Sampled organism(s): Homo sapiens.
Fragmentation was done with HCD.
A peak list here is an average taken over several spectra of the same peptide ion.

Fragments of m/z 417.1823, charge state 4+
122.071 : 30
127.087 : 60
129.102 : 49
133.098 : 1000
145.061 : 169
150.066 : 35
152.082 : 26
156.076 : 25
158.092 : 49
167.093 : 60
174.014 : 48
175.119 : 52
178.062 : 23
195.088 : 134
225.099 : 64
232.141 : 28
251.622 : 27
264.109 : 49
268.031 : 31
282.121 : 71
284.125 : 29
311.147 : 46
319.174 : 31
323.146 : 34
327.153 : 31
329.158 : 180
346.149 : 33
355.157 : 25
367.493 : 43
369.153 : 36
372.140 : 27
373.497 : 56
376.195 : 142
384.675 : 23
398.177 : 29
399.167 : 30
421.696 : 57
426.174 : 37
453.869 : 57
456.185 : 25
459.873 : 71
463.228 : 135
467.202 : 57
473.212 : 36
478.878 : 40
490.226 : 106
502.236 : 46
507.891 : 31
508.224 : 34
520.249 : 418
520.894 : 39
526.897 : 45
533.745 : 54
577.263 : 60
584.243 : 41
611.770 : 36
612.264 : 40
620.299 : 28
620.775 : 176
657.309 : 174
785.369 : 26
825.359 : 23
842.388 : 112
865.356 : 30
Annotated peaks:
* 175.119 = y1
* 232.141 = y2
* 319.174 = y3
* 376.195 = y4
* 463.228 = y5
* 520.249 = y6
* 657.309 = y7
* 329.158 = y7²⁺
* 785.369 = y8
* 842.388 = y9
* 421.696 = y9²⁺
* 490.226 = y10²⁺
* 327.153 = y10³⁺
* 533.745 = y11²⁺
* 577.263 = y12²⁺
* 620.775 = y13²⁺
* 459.873 = y14³⁺
* 507.891 = y16³⁺
* 526.897 = y17³⁺
* 145.061 = b2
* 426.174 = b5
* 158.092 = y1-NH3
* 502.236 = y6-H2O
* 251.622 = y6-H2O²⁺
* 384.675 = y8-NH3²⁺
* 825.359 = y9-NH3
* 611.770 = y13-H2O²⁺
* 612.264 = y13-NH3²⁺
* 398.177 = a5
* 167.093 = internal-GH-CO
* 195.088 = internal-GH
* 225.099 = internal-HS
* 264.109 = internal-SGH-H2O
* 282.121 = internal-SGH
* 323.146 = internal-HGQ
* 369.153 = internal-SGHS
* 399.167 = internal-HSSS
* 508.224 = y16³⁺ 13C
Sequences that fit: {"SGSGHSSSHGQHGSGSGR": 0.99}
Modifications: none
Monoisotopic mass: 1664.7000 Da
Intensity explained: 60%
Bonds covered: 16 of 17
Protein: Hornerin (HRNR, Q86YZ3)
Protein positions: 2190-2207
Taxon: Homo sapiens